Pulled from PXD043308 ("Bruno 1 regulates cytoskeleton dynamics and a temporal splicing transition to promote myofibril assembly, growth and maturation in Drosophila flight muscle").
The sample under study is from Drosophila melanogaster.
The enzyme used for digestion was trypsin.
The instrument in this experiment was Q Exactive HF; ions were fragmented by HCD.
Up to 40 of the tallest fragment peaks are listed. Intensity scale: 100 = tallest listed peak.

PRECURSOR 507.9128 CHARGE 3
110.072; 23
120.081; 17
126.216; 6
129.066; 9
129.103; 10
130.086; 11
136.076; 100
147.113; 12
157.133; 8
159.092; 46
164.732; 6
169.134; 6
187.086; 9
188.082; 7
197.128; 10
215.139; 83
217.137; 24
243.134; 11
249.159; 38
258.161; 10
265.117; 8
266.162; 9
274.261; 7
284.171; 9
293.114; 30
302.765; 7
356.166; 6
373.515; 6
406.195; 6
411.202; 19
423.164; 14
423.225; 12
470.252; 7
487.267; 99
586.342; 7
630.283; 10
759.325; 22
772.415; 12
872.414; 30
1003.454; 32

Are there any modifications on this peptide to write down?
Yes. What should be reported: carbamidomethylation on C8.

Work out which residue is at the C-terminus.
Residue: lysine (K).

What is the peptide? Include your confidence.
LYEIMLEC(+57.02)WHK
Posterior probability: 99%

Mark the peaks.
136.076,imm. Y
215.139,int EI-CO
159.092,imm. W
249.159,a2
1003.454,y7
872.414,y6
293.114,int YE
110.072,imm. H
759.325,y5
147.113,y1
243.134,int EI
130.086,y1-NH3
630.283,y4
129.103,y1-H2O
284.171,y2
266.162,y2-H2O
265.117,int YE-CO
470.252,y3
406.195,b3